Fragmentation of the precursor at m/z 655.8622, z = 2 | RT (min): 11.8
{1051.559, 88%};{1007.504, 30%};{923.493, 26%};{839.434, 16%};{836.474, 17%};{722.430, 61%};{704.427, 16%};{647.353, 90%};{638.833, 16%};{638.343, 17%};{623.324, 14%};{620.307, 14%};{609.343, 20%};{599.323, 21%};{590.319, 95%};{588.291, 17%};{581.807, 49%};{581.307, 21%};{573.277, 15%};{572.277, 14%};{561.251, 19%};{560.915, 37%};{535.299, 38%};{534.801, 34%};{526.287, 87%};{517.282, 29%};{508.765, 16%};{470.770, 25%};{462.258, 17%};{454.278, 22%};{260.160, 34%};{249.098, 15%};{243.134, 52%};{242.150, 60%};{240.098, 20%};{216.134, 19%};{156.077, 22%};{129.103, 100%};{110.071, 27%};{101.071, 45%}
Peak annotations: [(260.160, "y2 +QL"), (839.434, "y8"), (216.134, "b2 +KS"), (609.343, "b5 +KQH"), (722.430, "b6 +L"), (836.474, "b8 +GG"), (923.493, "b9 +S"), (462.258, "b9²⁺"), (1051.559, "b10 +Q"), (526.287, "b10²⁺"), (590.319, "b11²⁺ +Q"), (242.150, "y2-H2O"), (243.134, "y2-NH3"), (572.277, "y6-NH3"), (454.278, "b4-H2O"), (704.427, "b6-H2O"), (517.282, "b10-H2O²⁺"), (581.307, "b11-H2O²⁺"), (581.807, "b11-NH3²⁺"), (647.353, "parent-NH3²⁺"), (101.071, "imm(Q)"), (110.071, "imm(H)")]
Suggested sequence: KSKQHLGGSQQL
ID confidence: confident
Close rivals: none found
Modified residues: none
Elemental formula: C55H95N19O18
Theoretical neutral mass: 1309.7102 Da
Precursor error: -0.3 ppm
Share of listed intensity explained: 66%
Bonds covered: 8 of 11
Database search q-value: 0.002
Precursor neutral mass: 1309.710 Da
Termini: one end was not made by the enzyme
Order not fixed by the main ion series: K1-S2, K3-Q4

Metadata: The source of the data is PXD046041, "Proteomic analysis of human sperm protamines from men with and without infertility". Species of origin: Homo sapiens. Recorded for this sample: material: sperm; extract: acid-extracted protamines, gel bands of protamine 1 and 2. Digestion of the proteins employed chymotrypsin. Instrument | Orbitrap Fusion Lumos.